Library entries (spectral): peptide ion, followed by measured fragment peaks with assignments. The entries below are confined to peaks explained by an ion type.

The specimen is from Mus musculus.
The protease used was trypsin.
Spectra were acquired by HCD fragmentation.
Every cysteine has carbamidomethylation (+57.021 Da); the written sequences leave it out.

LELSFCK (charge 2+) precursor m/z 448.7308
84.045 56 Imm-E-18
84.081 193 Imm-K-17
86.097 999 Imm-L/I
102.055 53 Imm-E
120.081 266 Imm-F
129.102 227 y1-18
130.086 196 y1-17
133.043 47 Imm-C(cam)
147.112 288 y1
215.138 360 a2
243.132 181 b2
307.142 195 y2
454.212 71 y3
541.245 84 y4
654.328 119 y5
Chance of being right: 98%

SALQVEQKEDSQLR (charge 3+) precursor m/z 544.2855
131.081 724 a2
159.076 552 b2
175.119 576 y1
288.203 140 y2
438.232 161 y7(2+)
493.254 172 y8-18(2+)
493.754 255 y8-17(2+)
503.296 334 y4
557.775 394 y9-18(2+)
566.784 177 y9(2+)
616.318 770 y10(2+)
618.321 338 y5
663.321 132 b12-18(2+)
671.339 436 y11-18(2+)
671.835 999 y11-17(2+)
680.343 310 y11(2+)
736.888 577 y12(2+)
747.361 519 y6
875.466 268 y7
1003.517 186 y8
1231.627 171 y10
Chance of being right: 99%